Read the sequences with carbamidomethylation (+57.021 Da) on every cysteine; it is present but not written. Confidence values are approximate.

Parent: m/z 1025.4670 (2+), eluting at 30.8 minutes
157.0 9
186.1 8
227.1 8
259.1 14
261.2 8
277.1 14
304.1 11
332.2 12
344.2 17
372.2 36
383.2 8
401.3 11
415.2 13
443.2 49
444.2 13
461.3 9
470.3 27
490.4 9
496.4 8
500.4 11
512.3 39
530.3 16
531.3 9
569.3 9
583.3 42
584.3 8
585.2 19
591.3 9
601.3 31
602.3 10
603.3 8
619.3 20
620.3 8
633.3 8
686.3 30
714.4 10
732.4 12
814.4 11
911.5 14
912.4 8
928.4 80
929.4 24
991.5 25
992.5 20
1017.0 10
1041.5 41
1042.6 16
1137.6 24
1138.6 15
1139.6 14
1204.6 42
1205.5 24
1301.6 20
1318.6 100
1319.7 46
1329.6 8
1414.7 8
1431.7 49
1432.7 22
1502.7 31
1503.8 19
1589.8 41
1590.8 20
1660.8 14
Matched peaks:
- 227.1: b2
- 372.2: b3-H2O
- 443.2: b4-H2O
- 444.2: b4-H2O iso1
- 461.3: b4
- 470.3: y3
- 512.3: y8-H2O++
- 530.3: b5-H2O
- 585.2: y4
- 591.3: a6
- 601.3: b6-H2O
- 602.3: b6-H2O iso1
- 619.3: b6
- 620.3: b6 iso1
- 686.3: y5
- 714.4: b7-H2O
- 732.4: b7
- 814.4: y6
- 911.5: y7-NH3
- 912.4: y7-NH3 iso1
- 928.4: y7
- 929.4: y7 iso1
- 991.5: b9-H2O
- 1041.5: y8
- 1042.6: y8 iso1
- 1204.6: y9
- 1205.5: y9 iso1
- 1301.6: y10-NH3
- 1318.6: y10
- 1319.7: y10 iso1
- 1414.7: y11-NH3
- 1431.7: y11
- 1432.7: y11 iso1
- 1502.7: y12
- 1503.8: y12 iso1
- 1589.8: y13
- 1590.8: y13 iso1
- 1660.8: y14
Sequence: EPYASAINYINQTDCYK
Reliability: firm, 99%
Modified residues: only the fixed ones
Molecular formula: C90H132N22O31S
Monoisotopic mass: 2048.9150 Da
Error: +2.2 ppm
Bond coverage: 13 of 16
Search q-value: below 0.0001
Species: Nitrosopumilus maritimus
Precursor neutral mass: 2048.919 Da
Stretches of unproven order: E1-P2, C15-K17

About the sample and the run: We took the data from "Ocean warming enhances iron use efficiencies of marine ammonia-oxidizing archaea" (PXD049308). Biological source: Nitrosopumilus maritimus SCM1. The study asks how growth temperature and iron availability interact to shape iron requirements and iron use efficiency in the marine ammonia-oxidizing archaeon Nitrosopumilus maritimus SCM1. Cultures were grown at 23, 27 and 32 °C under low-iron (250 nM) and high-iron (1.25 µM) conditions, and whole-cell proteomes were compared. Sample conditions: strain: SCM1; material: whole cells; medium: trace metal clean medium with 1 mM ammonia. The enzyme used for digestion was trypsin. What were the spectra measured on? Orbitrap Fusion. Low-resolution MS/MS; allow 0.5 m/z on fragment masses.